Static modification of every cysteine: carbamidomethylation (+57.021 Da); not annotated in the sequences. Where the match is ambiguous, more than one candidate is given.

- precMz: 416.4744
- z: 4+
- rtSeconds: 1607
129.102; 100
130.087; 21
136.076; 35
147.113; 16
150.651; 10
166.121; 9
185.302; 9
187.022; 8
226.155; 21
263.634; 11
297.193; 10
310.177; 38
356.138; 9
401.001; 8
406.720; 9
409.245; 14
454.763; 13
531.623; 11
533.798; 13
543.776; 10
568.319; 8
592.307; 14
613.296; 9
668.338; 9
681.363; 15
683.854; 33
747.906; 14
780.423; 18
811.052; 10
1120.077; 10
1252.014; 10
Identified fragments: 129.102 = y1-H2O, 130.087 = y1-NH3, 136.076 = Imm-Y, 147.113 = y1, 226.155 = PK internal, 297.193 = b3, 310.177 = y2, 409.245 = y3, 454.763 = y8++, 533.798 = y10++, 592.307 = b13++, 681.363 = y6, 683.854 = y14++, 747.906 = y15++, 780.423 = y7
Candidate sequences:
* APKAGGDSAKVNSAVYK (99%)
Molecular formula: C72H119N21O24
Theoretical neutral mass: 1661.8737 Da
Explained intensity: 71%
Backbone bonds with an ion: 10 of 16
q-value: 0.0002
Observed mass: 1661.868 Da

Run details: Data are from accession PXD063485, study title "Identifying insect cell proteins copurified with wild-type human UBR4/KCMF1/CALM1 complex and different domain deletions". Organism: Trichoplusia ni. Sample details: strain: High Five cells; material: purified recombinant human UBR4/KCMF1/CALM1 complex with copurified insect proteins; extract: HisTrap affinity and size-exclusion purification. The proteins were cleaved with Asp-N. The mass spectrometer used was Orbitrap Exploris 480, with HCD as the fragmentation method.